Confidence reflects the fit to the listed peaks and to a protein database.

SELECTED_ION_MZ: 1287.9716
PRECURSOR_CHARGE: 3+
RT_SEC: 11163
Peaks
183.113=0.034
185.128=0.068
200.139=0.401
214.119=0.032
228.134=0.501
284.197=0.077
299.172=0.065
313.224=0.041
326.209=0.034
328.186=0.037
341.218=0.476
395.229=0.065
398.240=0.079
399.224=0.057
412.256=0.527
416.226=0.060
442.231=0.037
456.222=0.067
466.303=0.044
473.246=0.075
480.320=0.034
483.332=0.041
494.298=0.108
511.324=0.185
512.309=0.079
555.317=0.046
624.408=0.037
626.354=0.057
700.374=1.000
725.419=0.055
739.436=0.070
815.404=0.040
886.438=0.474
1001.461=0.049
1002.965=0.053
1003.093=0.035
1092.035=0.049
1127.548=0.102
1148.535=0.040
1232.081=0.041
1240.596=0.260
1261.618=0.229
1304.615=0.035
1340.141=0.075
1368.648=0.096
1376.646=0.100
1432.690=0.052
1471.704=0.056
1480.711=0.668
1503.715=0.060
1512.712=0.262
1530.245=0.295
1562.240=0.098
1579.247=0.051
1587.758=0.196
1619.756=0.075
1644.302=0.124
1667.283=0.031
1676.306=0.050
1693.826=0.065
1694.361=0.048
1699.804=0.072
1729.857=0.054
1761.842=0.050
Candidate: NILAVLDVPTM(ox)AQPEAFIQFRDDLFDADGGIGPGSR (confidence 0.99)
Modified residues: oxidation on M11 | Molecular formula: C171H265N45O55S | Precursor error: -2.9 ppm | Backbone bonds with an ion: 21 of 35 | Protein: NADPH-dependent FMN reductase-like domain-containing protein (CT1462, Q8KCF9) | Position in protein: 129-164 | Protein's organism: Chlorobaculum tepidum | Neutral mass: 3860.893 Da | Order not shown by the fragments: N1-I2, P9-M11, P14-E15, F17-D22, G29-I31, P33-R36
Fragment assignments: [(700.374, "y8"), (1480.711, "y28-CH4SO²⁺"), (412.256, "b4"), (228.134, "b2"), (341.218, "b3"), (886.438, "y10"), (200.139, "a2"), (1530.245, "y29-CH4SO²⁺"), (1512.712, "y28²⁺"), (1240.596, "y23²⁺"), (1261.618, "y13"), (1587.758, "y30-CH4SO²⁺"), (511.324, "b5"), (1644.302, "y31-CH4SO²⁺"), (494.298, "b5-NH3"), (1127.548, "y21²⁺"), (1376.646, "y14"), (1562.240, "y29²⁺"), (284.197, "internal LAV"), (473.246, "y5"), (1340.141, "y25²⁺"), (1619.756, "y30²⁺"), (739.436, "b7"), (185.128, "internal LA"), (456.222, "y5-NH3"), (395.229, "b4-NH3"), (1503.715, "y28-H2O²⁺"), (416.226, "y4"), (399.224, "internal AVLD"), (1676.306, "y31²⁺"), (1092.035, "y20²⁺"), (1001.461, "y11"), (483.332, "a5"), (1232.081, "y23-NH3²⁺"), (313.224, "a3"), (815.404, "y9"), (1148.535, "y12"), (624.408, "b6"), (328.186, "internal VLD"), (1304.615, "y24²⁺"), (1667.283, "y31-H2O²⁺")]

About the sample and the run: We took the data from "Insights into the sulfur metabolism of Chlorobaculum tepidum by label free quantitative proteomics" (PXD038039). Derived from Chlorobaculum tepidum TLS. Sample details: material: whole cell lysate; time: 40 hours post incubation. Peptides were produced with trypsin as the protease. Fragmentation used: HCD.